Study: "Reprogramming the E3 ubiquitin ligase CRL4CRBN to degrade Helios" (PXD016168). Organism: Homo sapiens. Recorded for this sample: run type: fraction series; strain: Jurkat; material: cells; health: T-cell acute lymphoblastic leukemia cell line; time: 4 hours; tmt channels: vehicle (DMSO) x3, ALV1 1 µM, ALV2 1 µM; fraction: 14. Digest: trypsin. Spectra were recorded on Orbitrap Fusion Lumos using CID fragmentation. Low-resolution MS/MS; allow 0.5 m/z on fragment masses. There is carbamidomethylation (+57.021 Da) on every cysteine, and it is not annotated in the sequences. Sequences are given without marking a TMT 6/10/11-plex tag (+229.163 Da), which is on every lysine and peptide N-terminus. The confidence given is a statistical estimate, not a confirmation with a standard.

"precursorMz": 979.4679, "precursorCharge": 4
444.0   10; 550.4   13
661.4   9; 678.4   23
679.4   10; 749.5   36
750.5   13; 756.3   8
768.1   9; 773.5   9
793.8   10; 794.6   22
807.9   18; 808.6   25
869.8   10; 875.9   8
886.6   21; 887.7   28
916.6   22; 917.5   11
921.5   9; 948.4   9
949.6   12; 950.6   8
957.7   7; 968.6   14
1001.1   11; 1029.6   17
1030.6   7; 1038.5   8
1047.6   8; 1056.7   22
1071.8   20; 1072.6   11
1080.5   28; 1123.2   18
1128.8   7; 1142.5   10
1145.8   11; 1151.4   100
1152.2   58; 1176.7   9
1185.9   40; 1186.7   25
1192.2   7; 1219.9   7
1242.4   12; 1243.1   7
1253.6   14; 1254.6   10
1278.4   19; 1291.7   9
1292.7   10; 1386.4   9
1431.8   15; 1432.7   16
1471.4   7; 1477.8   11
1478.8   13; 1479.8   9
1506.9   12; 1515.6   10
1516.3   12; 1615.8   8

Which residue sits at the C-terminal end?
That is lysine (K).

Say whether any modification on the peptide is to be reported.
Yes, the peptide bears formylation on S10.

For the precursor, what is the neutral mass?
The m/z less the proton mass (1.00728), all multiplied by 4, is 3913.842 Da.

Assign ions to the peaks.
  444.0 y(6)(2+)
  550.4 y(3)
  661.4 y(4)-17
  678.4 y(4)
  679.4 y(4)+i
  749.5 y(5)
  750.5 y(5)+i
  768.1 y(20)(3+)
  773.5 a(5) or y(13)(2+)
  886.6 y(6)
  887.7 y(15)(2+)
  916.6 b(6)
  917.5 b(6)+i
  957.7 y(7)
  1029.6 b(7)
  1030.6 b(7)+i
  1071.8 b(17)(2+)
  1128.8 y(9)-17
  1151.4 y(20)(2+)
  1176.7 b(8) or b(19)-18(2+)
  1185.9 b(19)(2+)
  1219.9 y(21)(2+)
  1242.4 b(20)(2+)
  1291.7 b(9)
  1432.7 y(12)
  1477.8 b(11)
  1515.6 b(26)(2+)

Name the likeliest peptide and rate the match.
1. LAEEEDLFDS[Formyl]AHPEEGDLDLASESTAHAQSSK	85%

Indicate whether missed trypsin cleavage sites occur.
Zero.